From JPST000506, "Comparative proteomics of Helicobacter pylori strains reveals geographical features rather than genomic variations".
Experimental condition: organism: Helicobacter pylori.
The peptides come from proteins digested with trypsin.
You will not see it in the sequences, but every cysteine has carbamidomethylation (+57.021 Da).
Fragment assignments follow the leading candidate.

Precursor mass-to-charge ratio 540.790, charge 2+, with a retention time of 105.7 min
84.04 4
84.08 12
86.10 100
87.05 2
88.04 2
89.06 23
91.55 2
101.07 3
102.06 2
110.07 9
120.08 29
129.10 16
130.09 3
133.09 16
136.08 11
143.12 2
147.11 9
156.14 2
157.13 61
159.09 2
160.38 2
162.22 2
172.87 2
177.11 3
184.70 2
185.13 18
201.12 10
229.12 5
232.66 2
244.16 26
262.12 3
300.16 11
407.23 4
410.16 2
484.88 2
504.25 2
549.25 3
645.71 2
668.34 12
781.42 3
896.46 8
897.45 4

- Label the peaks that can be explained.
  147.11 -> y(1) +K, 244.16 -> y(2) +P, 407.23 -> y(3) +Y, 668.34 -> y(5) +FN, 781.42 -> y(6) +L, 896.46 -> y(7) +D, 185.13 -> b(2) +AL, 300.16 -> b(3) +D, 129.10 -> y(1)-H2O, 130.09 -> y(1)-NH3, 504.25 -> y(4)-NH3, 157.13 -> a(2), 201.12 -> int. LD-CO, 229.12 -> int. LD, 262.12 -> int. FN, 84.08 -> imm(K-NH3), 86.10 -> imm(L/I), 87.05 -> imm(N), 88.04 -> imm(D), 120.08 -> imm(F), 136.08 -> imm(Y)

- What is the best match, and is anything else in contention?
  - ALDLFNYPK | 0.99